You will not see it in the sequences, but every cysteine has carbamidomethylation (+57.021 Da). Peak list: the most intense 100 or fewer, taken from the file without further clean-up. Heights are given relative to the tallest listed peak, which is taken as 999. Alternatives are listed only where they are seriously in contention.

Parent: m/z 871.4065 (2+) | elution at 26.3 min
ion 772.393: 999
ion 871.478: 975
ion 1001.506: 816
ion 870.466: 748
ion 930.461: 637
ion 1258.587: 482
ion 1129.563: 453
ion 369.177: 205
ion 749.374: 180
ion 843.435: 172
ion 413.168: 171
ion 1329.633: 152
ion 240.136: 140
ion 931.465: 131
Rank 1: DEPAAEQASAPAENVSR
P(correct): 0.99
Mods: none | Calculated monoisotopic mass: 1740.7915 Da | Error: +4.0 ppm | Share of listed intensity explained: 72% | Bonds covered: 8 of 16 | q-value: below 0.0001 | Taxon: Brucella abortus | Measured neutral mass: 1740.798 Da
Fragment annotation: 240.136 internal PAA, 369.177 internal EPAA, 413.168 b4, 749.374 y15^2, 772.393 y7, 843.435 y8, 930.461 y9, 931.465 y9+i, 1001.506 y10, 1129.563 y11, 1258.587 y12, 1329.633 y13

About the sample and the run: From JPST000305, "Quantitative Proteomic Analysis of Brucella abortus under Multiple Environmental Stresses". The sample comes from Brucella abortus. Digestion was done with trypsin. Spectra were acquired on Q Exactive.